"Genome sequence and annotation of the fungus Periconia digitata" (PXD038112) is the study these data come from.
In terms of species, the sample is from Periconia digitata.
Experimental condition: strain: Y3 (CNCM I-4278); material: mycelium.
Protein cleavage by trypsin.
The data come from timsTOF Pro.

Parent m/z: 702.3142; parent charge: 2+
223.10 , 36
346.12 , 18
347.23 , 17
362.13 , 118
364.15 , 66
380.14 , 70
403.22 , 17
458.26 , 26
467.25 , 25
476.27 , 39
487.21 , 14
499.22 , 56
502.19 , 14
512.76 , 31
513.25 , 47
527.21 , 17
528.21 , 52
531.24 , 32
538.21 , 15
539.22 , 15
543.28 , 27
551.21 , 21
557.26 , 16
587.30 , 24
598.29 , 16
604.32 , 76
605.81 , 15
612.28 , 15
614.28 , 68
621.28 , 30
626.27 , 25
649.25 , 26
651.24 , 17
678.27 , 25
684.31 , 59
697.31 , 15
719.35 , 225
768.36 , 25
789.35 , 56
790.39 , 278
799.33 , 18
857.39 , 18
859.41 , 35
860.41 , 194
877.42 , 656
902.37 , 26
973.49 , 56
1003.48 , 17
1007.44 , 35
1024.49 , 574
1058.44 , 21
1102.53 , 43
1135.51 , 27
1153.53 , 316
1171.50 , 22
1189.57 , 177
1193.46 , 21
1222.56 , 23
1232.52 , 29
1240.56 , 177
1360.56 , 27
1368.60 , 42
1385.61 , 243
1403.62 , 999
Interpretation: YSEFSADQELSK
Probability: 0.99
Modified residues: none
Matched intensity: 69%
Backbone bonds with an ion: 9 of 11
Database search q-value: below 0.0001
Protein match: Uncharacterized protein (PDIGIT_LOCUS4824, A0A9W4XNP3)
Observed mass: 1402.614 Da
Residues whose order the peaks leave open: L10-K12
Peak identities: 1403.62 (precursor), 877.42 (y8), 1024.49 (y9), 1153.53 (y10), 790.39 (y7), 719.35 (y6), 1240.56 (y11), 362.13 (b3-H2O), 604.32 (y5), 380.14 (b3), 364.15 (internal SEF), 499.22 (a4), 476.27 (y4), 223.10 (a2), 859.41 (y8-H2O), 1135.51 (y10-H2O), 458.26 (y4-H2O), 587.30 (y5-NH3), 1222.56 (y11-H2O), 527.21 (b4), 347.23 (y3)